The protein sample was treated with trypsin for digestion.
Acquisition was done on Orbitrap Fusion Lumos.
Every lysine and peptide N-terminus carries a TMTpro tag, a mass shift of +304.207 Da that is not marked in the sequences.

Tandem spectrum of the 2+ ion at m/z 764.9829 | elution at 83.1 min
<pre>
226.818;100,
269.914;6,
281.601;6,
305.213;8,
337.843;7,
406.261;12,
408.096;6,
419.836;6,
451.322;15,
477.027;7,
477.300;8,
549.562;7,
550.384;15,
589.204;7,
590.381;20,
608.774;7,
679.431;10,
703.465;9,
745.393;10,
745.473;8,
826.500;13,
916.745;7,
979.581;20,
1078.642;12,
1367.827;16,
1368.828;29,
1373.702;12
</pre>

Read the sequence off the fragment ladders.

Precursor m/z = 764.9829, charge = 2+, neutral mass = 1527.951 Da.

From a start of water plus a proton (19.018), the y ions read from the C-terminal end:
y1 451.322: +432.304 = K(+304.21)
y2 550.384: +99.062 = V
y3 679.431: +129.047 = E
y4 826.500: +147.069 = F
Taking the last y ion from MH+ leaves 702.46 = an open gap

b ions in order from the N-terminus, measured from a proton (1.007):
b1 406.261: +405.254 = T with the terminal +304.21
b2 477.300: +71.039 = A
b3 590.381: +113.081 = L/I
b4 703.465: +113.084 = L/I
b6 979.581: +276.116 = a gap that fits E + F (order open)
b7 1078.642: +99.061 = V
Interval from the last b ion to the full peptide (MH+ less H2O): 432.31 = K(+304.21)

Calculated mass 1527.952 Da; matched peptide TALLFEVK. These steps cannot tell L from I.

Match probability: 0.99
Interpreted peaks: intact tag = 305.213 | b1 = 406.261 | y1 = 451.322 | b2 = 477.300 | y2 = 550.384 | b3 = 590.381 | y3 = 679.431 | b4 = 703.465 | y4 = 826.500 | b6 = 979.581 | b7 = 1078.642